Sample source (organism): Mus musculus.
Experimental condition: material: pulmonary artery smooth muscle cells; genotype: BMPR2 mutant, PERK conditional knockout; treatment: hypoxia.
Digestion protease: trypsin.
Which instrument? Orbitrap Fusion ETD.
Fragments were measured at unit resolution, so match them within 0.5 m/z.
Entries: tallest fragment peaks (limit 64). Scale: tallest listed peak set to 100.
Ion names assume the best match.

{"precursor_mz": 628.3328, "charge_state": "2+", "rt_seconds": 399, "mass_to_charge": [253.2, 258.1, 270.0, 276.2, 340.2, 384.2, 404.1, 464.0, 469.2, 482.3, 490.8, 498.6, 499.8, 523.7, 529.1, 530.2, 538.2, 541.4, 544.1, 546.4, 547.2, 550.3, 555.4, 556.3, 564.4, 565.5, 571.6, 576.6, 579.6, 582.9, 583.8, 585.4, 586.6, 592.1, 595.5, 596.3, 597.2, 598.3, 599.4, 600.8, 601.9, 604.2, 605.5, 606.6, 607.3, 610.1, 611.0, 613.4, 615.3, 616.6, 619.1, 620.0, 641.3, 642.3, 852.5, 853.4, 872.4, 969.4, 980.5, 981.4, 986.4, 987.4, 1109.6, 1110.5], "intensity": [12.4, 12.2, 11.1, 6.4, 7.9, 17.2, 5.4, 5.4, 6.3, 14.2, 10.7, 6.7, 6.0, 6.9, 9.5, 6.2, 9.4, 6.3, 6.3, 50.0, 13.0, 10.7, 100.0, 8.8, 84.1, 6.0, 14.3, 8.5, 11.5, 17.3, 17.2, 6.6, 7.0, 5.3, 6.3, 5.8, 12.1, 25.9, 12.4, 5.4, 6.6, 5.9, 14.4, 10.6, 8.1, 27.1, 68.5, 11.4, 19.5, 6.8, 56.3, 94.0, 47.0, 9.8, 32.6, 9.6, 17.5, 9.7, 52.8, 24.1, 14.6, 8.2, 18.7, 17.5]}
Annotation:
ion	m/z
b9^2	555.4
parent-18^2	619.1
b8	980.5
b5	641.3
b7	852.5
y5-17	598.3
b8 iso1	981.4
y5	615.3
b9	1109.6
y7	872.4
b3	384.2
y8	986.4
b2-17	253.2
y5-17 iso1	599.4
y2-18	258.1
b2	270.0
b8^2	490.8
b5 iso1	642.3
b7 iso1	853.4
y8 iso1	987.4
y2	276.2
y3	404.1
Top candidate: LRNPC(cam)PNKEK
Certainty: very high
Modifications: carbamidomethylation on C5; Molecular formula: C52H90N18O16S; Monoisotopic mass: 1254.6503 Da; Error: +0.6 ppm; Explained intensity: 44%; Cleavages seen: 6 of 9; Protein: Integrin beta-2 (Itgb2, P11835); Residues: 188-197; Order not fixed by the main ion series: L1-R2, P4-C5, P6-N7